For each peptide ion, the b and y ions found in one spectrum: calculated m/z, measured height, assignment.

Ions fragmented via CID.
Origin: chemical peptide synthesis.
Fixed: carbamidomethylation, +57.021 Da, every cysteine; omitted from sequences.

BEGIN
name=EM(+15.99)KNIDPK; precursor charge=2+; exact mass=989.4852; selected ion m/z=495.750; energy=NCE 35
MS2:
mz 147.1128, rel 8, id y1
mz 244.1656, rel 96, id y2
mz 260.1152, rel 2, id b4²⁺
mz 277.0853, rel 4, id b2
mz 293.6634, rel 5, id y5²⁺
mz 359.1925, rel 12, id y3
mz 374.1707, rel 26, id b6²⁺
mz 422.6971, rel 11, id b7²⁺
mz 431.2286, rel 82, id y7²⁺
mz 519.2231, rel 6, id b4
mz 632.3073, rel 6, id b5
mz 714.4145, rel 4, id y6
mz 747.3342, rel 100, id b6
mz 844.3869, rel 11, id b7
mz 861.4499, rel 39, id y7
END

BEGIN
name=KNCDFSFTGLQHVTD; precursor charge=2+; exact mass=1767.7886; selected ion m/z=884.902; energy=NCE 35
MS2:
mz 334.1609, rel 1, id y3
mz 385.1956, rel 1, id y7²⁺
mz 403.1758, rel 1, id b3
mz 450.1895, rel 1, id b7²⁺
mz 471.2198, rel 11, id y4
mz 509.2536, rel 2, id y9²⁺
mz 518.2028, rel 16, id b4
mz 529.2240, rel 2, id b9²⁺
mz 599.2784, rel 6, id y5
mz 626.3038, rel 2, id y11²⁺
mz 665.2712, rel 7, id b5
mz 712.3624, rel 7, id y6
mz 718.3248, rel 70, id b12²⁺
mz 752.3032, rel 22, id b6
mz 763.8326, rel 8, id y13²⁺
mz 767.8590, rel 77, id b13²⁺
mz 769.3839, rel 23, id y7
mz 818.3828, rel 100, id b14²⁺
mz 820.8541, rel 15, id y14²⁺
mz 870.4316, rel 18, id y8
mz 899.3716, rel 8, id b7
mz 1000.4193, rel 12, id b8
mz 1017.5000, rel 15, id y9
mz 1057.4408, rel 5, id b9
mz 1104.5320, rel 17, id y10
mz 1170.5248, rel 16, id b10
mz 1251.6005, rel 19, id y11
mz 1298.5834, rel 33, id b11
mz 1366.6273, rel 4, id y12
mz 1435.6423, rel 3, id b12
mz 1526.6581, rel 5, id y13
mz 1534.7107, rel 1, id b13
mz 1640.7009, rel 6, id y14
END

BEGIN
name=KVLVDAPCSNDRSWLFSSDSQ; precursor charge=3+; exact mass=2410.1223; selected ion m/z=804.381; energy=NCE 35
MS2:
mz 228.1707, rel 1, id b2
mz 234.1084, rel 1, id y2
mz 278.1787, rel 1, id b5²⁺
mz 341.2547, rel 1, id b3
mz 349.1354, rel 1, id y3
mz 362.2236, rel 1, id b7²⁺
mz 436.1674, rel 3, id y4
mz 440.3231, rel 1, id b4
mz 442.2390, rel 1, id b8²⁺
mz 523.1995, rel 15, id y5
mz 542.7764, rel 1, id b10²⁺
mz 555.3501, rel 3, id b5
mz 600.2899, rel 1, id b11²⁺
mz 626.3872, rel 3, id b6
mz 664.2993, rel 1, id y11²⁺
mz 670.2679, rel 18, id y6
mz 678.3405, rel 5, id b12²⁺
mz 721.8564, rel 6, id b13²⁺
mz 723.4399, rel 1, id b7
mz 783.3519, rel 10, id y7
mz 814.8961, rel 10, id b14²⁺
mz 844.8521, rel 1, id y14²⁺
mz 871.4382, rel 67, id b15²⁺
mz 883.4706, rel 1, id b8
mz 893.3785, rel 6, id y15²⁺
mz 928.8970, rel 4, id y16²⁺
mz 944.9724, rel 100, id b16²⁺
mz 969.4312, rel 2, id y8
mz 970.5026, rel 1, id b9
mz 986.4105, rel 4, id y17²⁺
mz 988.4883, rel 31, id b17²⁺
mz 1032.0044, rel 13, id b18²⁺
mz 1035.9447, rel 2, id y18²⁺
mz 1056.4633, rel 1, id y9
mz 1084.5455, rel 1, id b10
mz 1089.5178, rel 25, id b19²⁺
mz 1092.4867, rel 1, id y19²⁺
mz 1133.0338, rel 34, id b20²⁺
mz 1142.0210, rel 1, id y20²⁺
mz 1199.5725, rel 1, id b11
mz 1212.5643, rel 1, id y10
mz 1327.5913, rel 1, id y11
mz 1355.6736, rel 1, id b12
mz 1441.6343, rel 1, id y12
mz 1442.7057, rel 1, id b13
mz 1528.6663, rel 1, id y13
mz 1741.8690, rel 1, id b15
END